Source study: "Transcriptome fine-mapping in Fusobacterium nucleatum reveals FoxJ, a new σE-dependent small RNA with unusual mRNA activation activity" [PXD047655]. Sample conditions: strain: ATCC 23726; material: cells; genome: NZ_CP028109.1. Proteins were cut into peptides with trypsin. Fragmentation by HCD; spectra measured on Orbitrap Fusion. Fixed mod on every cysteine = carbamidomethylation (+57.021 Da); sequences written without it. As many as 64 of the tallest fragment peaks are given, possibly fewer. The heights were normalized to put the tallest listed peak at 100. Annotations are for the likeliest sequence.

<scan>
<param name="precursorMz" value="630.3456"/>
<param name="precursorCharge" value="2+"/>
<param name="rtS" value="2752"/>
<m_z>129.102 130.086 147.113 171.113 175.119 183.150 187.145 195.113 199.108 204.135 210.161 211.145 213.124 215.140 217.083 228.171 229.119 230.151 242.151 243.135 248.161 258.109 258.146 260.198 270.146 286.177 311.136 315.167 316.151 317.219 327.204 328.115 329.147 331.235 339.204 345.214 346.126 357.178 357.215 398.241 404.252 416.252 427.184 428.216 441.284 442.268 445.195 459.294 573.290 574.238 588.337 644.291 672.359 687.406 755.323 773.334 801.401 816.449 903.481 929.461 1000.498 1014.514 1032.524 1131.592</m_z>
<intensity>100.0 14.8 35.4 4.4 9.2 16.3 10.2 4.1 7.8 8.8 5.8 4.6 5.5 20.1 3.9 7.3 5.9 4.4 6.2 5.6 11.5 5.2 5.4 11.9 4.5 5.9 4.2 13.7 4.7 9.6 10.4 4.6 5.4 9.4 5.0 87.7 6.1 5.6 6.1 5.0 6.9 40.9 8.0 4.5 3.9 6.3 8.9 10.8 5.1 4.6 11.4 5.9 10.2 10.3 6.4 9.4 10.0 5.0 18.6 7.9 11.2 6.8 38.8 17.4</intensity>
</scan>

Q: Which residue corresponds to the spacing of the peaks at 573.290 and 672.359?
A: Subtraction gives 99.069, which matches the residue mass of valine (V) (99.068).

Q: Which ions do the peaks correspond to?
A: y1-H2O 129.102, y1-NH3 130.086, y1 147.113, b2-H2O 210.161, b2-NH3 211.145, b2 228.171, y2 260.198, int EQA-H2O 311.136, int VES 316.151, int ESE-H2O 328.115, int EQA 329.147, y3 331.235, b3-H2O 339.204, int ESE 346.126, int VEQ 357.178, b3 357.215, int VEQA 428.216, y4-H2O 441.284, y4-NH3 442.268, int VESE 445.195, y4 459.294, b5 573.290, y5 588.337, b6 672.359, y6 687.406, b7 801.401, y7 816.449, y8 903.481, b8 929.461, b9 1000.498, y9-H2O 1014.514, y9 1032.524, y10 1131.592

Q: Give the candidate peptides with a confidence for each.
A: KVESEVEQAIK
Probability correct: 0.99

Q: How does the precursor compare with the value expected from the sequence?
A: The mass error is -0.2 ppm, as the calculated m/z is 630.3457.

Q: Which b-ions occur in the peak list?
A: b2, b3, b5, b6, b7, b8 and b9.

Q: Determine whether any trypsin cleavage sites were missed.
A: Missed sites: 1, after K1.

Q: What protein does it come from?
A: Glycine--tRNA ligase beta subunit (glyS, Q8RH44), residues 617 to 627.